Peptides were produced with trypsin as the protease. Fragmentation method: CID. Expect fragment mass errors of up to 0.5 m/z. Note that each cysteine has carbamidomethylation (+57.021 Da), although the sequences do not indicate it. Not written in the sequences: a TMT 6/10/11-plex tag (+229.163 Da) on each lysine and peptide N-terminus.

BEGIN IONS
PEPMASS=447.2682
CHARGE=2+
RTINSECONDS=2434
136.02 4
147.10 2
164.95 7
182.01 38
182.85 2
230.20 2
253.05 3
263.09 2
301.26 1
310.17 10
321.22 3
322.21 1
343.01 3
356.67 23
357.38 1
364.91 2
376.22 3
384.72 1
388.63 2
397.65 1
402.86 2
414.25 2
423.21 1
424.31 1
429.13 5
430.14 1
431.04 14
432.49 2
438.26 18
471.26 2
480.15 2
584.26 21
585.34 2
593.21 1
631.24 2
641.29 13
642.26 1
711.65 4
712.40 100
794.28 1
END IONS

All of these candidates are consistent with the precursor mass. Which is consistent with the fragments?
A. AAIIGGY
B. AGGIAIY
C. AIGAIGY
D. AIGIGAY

D (AIGIGAY). The number of matched b and y ions is 4 for A, 4 for B, 8 for C and 12 for D.

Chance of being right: 99%
Ion assignments: 136.02 imm. Y | 164.95 y1-NH3 | 182.01 y1 | 253.05 y2 | 310.17 y3 | 414.25 b2 | 438.26 parent-H2O++ | 584.26 b4 | 585.34 b4 isotope | 641.29 b5 | 642.26 b5 isotope | 712.40 b6